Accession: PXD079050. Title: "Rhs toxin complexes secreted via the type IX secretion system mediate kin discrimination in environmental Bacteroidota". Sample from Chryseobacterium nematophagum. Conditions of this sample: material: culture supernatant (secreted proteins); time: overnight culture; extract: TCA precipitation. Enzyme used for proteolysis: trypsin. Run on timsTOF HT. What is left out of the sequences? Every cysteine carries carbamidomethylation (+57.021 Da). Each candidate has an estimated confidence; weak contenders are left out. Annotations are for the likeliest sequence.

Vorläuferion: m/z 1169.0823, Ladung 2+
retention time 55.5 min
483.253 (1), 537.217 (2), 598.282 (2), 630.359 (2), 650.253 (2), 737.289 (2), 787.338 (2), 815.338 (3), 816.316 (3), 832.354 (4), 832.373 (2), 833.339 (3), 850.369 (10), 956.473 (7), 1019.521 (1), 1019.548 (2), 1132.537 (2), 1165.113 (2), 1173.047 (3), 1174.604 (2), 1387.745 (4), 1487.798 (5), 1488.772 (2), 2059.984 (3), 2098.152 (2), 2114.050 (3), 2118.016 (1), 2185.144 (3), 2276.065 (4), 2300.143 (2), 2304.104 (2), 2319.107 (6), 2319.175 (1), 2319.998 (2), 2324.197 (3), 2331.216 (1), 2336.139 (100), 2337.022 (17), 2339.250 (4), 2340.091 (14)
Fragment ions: 630.359 (y5); 1487.798 (y13); 650.253 (b6); 737.289 (b7); 850.369 (b8); 832.354 (b8-H2O); 833.339 (b8-NH3)
Call: NSGNYNSIPGQDSFIILDNIR (0.60)